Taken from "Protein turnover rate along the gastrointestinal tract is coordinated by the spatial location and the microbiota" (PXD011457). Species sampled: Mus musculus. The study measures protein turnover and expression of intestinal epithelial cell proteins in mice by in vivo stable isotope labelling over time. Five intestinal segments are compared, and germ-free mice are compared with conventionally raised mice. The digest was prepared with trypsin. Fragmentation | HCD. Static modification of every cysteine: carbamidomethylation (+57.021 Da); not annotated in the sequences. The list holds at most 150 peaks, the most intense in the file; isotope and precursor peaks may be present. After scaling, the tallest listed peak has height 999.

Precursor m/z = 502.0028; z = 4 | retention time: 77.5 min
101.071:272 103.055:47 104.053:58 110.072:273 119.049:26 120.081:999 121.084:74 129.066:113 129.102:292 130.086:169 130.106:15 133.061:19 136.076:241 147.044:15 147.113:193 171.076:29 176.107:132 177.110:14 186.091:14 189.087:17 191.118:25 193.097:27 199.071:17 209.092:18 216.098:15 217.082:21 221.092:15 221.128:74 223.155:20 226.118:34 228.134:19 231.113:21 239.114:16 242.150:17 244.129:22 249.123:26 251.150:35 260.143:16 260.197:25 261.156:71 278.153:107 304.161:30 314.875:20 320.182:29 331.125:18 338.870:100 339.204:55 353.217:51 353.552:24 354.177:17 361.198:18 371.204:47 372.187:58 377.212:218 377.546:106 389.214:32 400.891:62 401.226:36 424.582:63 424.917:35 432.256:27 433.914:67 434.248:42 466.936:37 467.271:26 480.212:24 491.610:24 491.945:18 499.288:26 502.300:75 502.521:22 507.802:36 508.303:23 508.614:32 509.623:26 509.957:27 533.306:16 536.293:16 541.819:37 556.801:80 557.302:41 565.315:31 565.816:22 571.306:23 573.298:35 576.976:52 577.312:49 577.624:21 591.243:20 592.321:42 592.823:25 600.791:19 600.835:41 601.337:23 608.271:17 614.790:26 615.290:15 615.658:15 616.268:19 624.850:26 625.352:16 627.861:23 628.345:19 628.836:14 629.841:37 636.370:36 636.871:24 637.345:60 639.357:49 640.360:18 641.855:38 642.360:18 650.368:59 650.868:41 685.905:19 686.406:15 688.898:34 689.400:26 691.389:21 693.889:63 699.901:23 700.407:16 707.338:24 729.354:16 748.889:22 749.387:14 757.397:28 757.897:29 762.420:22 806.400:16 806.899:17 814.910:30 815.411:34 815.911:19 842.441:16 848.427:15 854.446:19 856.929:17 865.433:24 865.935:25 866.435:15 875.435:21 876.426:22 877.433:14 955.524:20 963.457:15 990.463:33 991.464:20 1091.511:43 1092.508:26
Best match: GAFTDNERIFSQHLQNK
Chance of being right: 99%
Mods: none; Formula: C87H133N27O28; Theoretical neutral mass: 2003.9813 Da; Bonds covered: 9 of 16; Measured neutral mass: 2003.982 Da
Peak identities: 101.071 a2; 110.072 H immonium; 120.081 F immonium; 121.084 F immonium iso1; 129.066 b2; 129.102 y1-H2O; 130.086 y1-NH3; 130.106 y1-H2O iso1; 147.113 y1; 189.087 internal TD-CO; 199.071 internal TD-H2O; 216.098 internal SQ; 217.082 internal TD; 221.128 internal FT-CO; 223.155 internal HL-CO; 231.113 internal FT-H2O; 242.150 internal LQ; 244.129 y2-NH3; 249.123 internal FT; 251.150 internal HL; 261.156 y2; 320.182 y5++; 331.125 internal TDN; 371.204 y3-H2O; 372.187 y3-NH3; 389.214 y3; 639.357 y5; 640.360 y5 iso1; 748.889 y12-NH3++; 749.387 y12-NH3++ iso1; 757.397 y12++; 757.897 y12++ iso1; 806.400 y13-NH3++; 806.899 y13-NH3++ iso1; 814.910 y13++; 815.411 y13++ iso1; 815.911 y13++ iso2; 854.446 y7; 865.433 y14++; 865.935 y14++ iso1; 866.435 y14++ iso2